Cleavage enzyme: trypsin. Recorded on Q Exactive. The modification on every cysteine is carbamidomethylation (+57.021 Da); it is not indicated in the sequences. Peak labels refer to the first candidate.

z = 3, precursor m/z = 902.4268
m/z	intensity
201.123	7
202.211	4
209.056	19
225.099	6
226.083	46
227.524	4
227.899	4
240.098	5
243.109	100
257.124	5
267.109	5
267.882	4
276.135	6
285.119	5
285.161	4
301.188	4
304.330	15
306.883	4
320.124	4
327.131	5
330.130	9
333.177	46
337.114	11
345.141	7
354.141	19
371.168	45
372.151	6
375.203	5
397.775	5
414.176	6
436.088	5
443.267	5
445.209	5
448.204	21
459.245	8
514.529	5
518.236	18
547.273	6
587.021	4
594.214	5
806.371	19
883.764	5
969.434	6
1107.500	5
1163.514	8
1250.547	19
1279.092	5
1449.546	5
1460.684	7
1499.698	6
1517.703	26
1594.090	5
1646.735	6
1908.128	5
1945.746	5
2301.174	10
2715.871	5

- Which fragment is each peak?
  333.177 y3 +GEK, 448.204 y4 +D, 547.273 y5 +V, 806.371 y7 +MQ, 969.434 y8 +Y, 1163.514 y10 +GH, 1250.547 y11 +S, 1460.684 y13 +PI, 1517.703 y14 +G, 1646.735 y15 +E, 243.109 b2 +NQ, 371.168 b3 +Q, 518.236 b4 +F, 1499.698 y14-18, 225.099 b2-18, 226.083 b2-17, 354.141 b3-17, 201.123 int. SL, 257.124 int. QQ, 276.135 int. QF, 372.151 int. NQE, 375.203 int. QFV

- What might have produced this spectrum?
    NQQFVSLNQEGPISGHYMQVDGEK (99%)

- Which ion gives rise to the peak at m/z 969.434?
  What appears at m/z 969.434 is y8, namely the last 8 residues (YMQVDGEK), charge 1+.

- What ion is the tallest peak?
  m/z 243.109 is labelled b2, which refers to the first 2 residues (NQ), charge 1+.